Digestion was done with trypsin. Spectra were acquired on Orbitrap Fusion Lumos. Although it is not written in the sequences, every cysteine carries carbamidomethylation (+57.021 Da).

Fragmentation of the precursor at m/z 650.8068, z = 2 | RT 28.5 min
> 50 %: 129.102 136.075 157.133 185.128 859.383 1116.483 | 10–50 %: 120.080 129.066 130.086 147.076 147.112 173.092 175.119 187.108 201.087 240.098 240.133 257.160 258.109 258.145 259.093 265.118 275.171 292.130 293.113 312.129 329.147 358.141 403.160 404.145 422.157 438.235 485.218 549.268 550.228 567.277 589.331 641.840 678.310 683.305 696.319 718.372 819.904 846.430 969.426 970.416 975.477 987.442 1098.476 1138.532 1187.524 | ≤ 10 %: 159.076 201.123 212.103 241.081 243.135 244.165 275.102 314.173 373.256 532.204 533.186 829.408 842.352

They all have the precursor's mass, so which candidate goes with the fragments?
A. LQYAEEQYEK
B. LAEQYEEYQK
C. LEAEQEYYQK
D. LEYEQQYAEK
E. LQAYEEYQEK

(B)
Per candidate, the matched b and y ions number 4 for A, 11 for B, 7 for C, 3 for D and 4 for E.

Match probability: 99%
Peak assignments: {"129.102": "y1-H2O", "130.086": "y1-NH3", "136.075": "imm Y", "147.112": "y1", "157.133": "a2", "173.092": "int. AE-CO", "185.128": "b2", "201.087": "int. AE", "240.098": "int. EQ-H2O", "241.081": "int. EE-H2O", "257.160": "y2-H2O", "258.109": "int. EQ", "258.145": "y2-NH3", "259.093": "int. EE", "265.118": "int. YE-CO", "275.102": "int. YE-H2O", "275.171": "y2", "292.130": "int. QY", "293.113": "int. YE", "314.173": "b3", "329.147": "int. AEQ", "404.145": "int. YEE-H2O", "422.157": "int. YEE", "438.235": "y3", "485.218": "y7-H2O(2+)", "549.268": "y4-H2O", "550.228": "y8-NH3(2+)", "567.277": "y4", "678.310": "y5-H2O", "696.319": "y5", "842.352": "y6-NH3", "859.383": "y6", "969.426": "y7-H2O", "970.416": "y7-NH3", "987.442": "y7", "1098.476": "y8-H2O", "1116.483": "y8", "1187.524": "y9"}